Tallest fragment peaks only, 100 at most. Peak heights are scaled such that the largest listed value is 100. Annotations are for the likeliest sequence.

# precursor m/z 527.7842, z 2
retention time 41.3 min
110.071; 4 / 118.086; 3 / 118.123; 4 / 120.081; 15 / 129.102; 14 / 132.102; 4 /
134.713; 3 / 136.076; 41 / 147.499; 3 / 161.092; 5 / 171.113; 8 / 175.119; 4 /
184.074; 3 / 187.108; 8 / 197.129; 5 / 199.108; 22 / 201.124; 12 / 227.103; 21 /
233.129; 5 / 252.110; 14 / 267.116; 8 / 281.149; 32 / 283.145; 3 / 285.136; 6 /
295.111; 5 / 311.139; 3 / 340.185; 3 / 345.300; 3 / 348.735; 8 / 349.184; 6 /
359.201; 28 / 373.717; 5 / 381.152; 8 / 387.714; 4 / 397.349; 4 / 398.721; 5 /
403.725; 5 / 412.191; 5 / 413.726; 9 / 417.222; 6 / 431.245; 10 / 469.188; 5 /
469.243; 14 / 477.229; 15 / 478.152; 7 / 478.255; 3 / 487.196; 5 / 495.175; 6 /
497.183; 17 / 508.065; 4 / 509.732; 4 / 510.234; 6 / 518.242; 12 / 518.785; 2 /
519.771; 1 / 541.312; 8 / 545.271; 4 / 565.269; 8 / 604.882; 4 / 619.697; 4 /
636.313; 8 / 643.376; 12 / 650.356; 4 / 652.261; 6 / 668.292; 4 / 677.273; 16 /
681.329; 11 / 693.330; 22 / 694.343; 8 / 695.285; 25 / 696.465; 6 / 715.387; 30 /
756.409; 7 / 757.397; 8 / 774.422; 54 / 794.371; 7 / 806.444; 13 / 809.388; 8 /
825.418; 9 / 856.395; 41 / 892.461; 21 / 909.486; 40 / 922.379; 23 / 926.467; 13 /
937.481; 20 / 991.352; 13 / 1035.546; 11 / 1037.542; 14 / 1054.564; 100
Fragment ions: {"118.086": "y1", "136.076": "imm(Y)", "281.149": "y2", "387.714": "b7++", "412.191": "y3", "469.243": "b8++", "643.376": "b6", "756.409": "b7-H2O", "757.397": "b7-NH3", "774.422": "b7", "825.418": "y7", "909.486": "a8", "926.467": "y8", "937.481": "b8", "1054.564": "precursor"}
Best candidate: KTKEGVMYV
Assignment confidence: very high
Elemental formula: C47H79N11O14S
Precursor mass error: +0.9 ppm
Intensity explained: 35%
Backbone bonds with an ion: 5 of 8
Protein: Gamma-synuclein (SNCG, O76070)
Position in protein: 32-40
Species: Homo sapiens
Precursor neutral mass: 1053.554 Da
Residues whose order the peaks leave open: K3-V6

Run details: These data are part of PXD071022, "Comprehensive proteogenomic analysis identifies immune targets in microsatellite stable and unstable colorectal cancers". Sample organism: Homo sapiens. Conditions of this sample: material: primary tumor tissue (colon); clinical group: colorectal adenocarcinoma; extract: HLA class I peptides (W6/32 immunoprecipitation). No protease digestion was performed before the peptides were measured. Data acquired on Orbitrap Ascend.